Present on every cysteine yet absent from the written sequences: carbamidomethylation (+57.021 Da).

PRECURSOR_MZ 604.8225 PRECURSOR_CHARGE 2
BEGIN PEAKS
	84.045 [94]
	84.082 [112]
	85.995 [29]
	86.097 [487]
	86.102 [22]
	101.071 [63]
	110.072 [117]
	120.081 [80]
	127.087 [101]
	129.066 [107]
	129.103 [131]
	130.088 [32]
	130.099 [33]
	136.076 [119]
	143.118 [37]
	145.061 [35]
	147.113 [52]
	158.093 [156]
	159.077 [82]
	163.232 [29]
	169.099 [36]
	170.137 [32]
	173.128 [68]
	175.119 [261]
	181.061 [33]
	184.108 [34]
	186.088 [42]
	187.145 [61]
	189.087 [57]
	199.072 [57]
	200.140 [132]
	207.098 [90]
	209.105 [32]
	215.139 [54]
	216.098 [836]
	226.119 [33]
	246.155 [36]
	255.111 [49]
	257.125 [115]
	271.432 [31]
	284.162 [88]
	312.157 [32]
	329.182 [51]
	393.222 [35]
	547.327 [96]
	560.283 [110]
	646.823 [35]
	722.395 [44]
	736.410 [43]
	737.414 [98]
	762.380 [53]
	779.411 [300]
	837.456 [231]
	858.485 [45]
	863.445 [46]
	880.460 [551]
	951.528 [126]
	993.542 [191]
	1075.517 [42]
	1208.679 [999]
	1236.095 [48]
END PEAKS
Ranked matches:
* TNITGSAK(carb)FAR, probability 80%
* none of these, probability 20%
Neutral mass: 1207.630 Da
Fragment ions: 86.097: immonium L/I; 120.081: immonium F; 145.061: int(GS); 158.093: y1-NH3; 159.077: int(TG); 175.119: y1; 187.145: int(IT-CO); 199.072: b2-NH3; 215.139: int(IT); 216.098: b2; 246.155: y2; 312.157: b3-NH3; 329.182: b3; 393.222: y3; 722.395: y6; 762.380: y7-NH3; 779.411: y7; 863.445: y8-NH3; 880.460: y8; 993.542: y9

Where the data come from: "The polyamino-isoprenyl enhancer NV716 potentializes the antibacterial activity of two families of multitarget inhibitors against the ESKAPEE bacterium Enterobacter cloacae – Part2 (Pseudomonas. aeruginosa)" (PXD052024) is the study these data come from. The sample was obtained from Pseudomonas aeruginosa BWHPSA046. Recorded for this sample: strain: PAO1; material: total cell lysate; extract: streptavidin enrichment of desthiobiotin-clicked proteins. Protease: trypsin. Data acquired on Q Exactive Plus. These are deconvoluted peaks, so an ion of higher charge, the precursor included, can appear at its 1+ m/z.